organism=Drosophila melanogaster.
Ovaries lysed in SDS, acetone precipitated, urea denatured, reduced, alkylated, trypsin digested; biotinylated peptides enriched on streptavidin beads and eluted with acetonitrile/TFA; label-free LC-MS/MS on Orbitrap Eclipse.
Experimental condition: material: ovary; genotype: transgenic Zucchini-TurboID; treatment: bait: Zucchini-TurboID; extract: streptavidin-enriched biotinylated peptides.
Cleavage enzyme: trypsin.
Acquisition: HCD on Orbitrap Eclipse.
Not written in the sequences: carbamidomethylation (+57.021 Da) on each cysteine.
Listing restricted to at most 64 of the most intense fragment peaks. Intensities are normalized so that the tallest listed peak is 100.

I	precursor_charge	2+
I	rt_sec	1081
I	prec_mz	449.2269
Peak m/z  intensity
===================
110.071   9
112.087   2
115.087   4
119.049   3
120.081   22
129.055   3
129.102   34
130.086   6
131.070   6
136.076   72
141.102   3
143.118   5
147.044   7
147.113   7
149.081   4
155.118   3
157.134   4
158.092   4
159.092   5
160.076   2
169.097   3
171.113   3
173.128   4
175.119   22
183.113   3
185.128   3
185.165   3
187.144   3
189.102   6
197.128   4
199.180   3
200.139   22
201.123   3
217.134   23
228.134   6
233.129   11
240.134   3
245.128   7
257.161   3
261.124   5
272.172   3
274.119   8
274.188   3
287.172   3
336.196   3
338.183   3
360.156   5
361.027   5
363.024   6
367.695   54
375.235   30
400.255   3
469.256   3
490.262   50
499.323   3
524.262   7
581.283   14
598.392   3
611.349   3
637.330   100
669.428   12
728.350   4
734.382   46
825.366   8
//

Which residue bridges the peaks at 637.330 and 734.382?
The spacing comes out at 97.052. That corresponds to proline (P), residue mass 97.053.

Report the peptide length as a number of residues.
Length: 7 residues.

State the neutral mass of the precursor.
It is 896.439 Da, since (m/z − 1.00728) × 2 gives that value.

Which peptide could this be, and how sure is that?
YPFDTVR
Confidence: secure, 99%

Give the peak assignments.
112.087,imm. R-NH3
120.081,imm. F
136.076,imm. Y
158.092,y1-NH3
173.128,int TV-CO
175.119,y1
183.113,int TV-H2O
201.123,int TV
217.134,int PF-CO
233.129,a2
245.128,int PF
257.161,y2-NH3
261.124,b2
274.188,y2
360.156,int PFD
367.695,y6(2+)
375.235,y3
490.262,y4
637.330,y5
734.382,y6

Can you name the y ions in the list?
y1, y2, y3, y4, y5 and y6.

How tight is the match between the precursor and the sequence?
Using the theoretical m/z of 449.2269, one obtains an error of 0.0 ppm.